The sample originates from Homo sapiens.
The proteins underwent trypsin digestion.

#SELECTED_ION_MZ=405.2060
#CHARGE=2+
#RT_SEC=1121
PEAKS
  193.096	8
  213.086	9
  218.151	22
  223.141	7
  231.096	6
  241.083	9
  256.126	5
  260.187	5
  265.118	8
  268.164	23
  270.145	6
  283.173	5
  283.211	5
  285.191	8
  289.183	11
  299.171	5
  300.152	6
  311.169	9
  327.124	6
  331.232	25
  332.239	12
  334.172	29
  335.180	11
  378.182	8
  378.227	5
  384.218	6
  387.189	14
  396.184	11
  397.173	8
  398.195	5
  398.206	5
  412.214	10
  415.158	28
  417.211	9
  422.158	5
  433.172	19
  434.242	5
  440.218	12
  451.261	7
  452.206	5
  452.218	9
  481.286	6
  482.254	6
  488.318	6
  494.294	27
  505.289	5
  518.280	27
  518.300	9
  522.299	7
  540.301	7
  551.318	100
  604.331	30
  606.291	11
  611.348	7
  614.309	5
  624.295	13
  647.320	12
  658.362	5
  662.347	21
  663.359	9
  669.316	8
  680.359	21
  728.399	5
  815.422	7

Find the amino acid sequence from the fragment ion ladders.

The uncharged mass of the precursor at m/z 405.2060 (2+) is 808.397 Da.

With water plus a proton (19.018) as the starting point, the y ladder from the C-terminus reads:
y2 218.151: +199.133 = maybe A + K; order not shown
y3 331.232: +113.081 = L/I
y4 494.294: +163.062 = Y
y5 551.318: +57.024 = G
y6 680.359: +129.041 = E
Interval from the last y ion to the full peptide (MH+): 129.05 = E

Combined: EEGYL[gap 199.133]. These steps give only the mass of each gap. Any L could be I.

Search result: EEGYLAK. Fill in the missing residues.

199.133: AK, 199.132 by calculation
Its calculated mass is 808.397 Da, and the precursor gives 808.397.

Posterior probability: 99%
Identified fragments: y5 (551.318); GYL internal (334.172); y4 (494.294); y3 (331.232); y2 (218.151); y6-H2O (662.347); y6 (680.359); b2-H2O (241.083); a2 (231.096)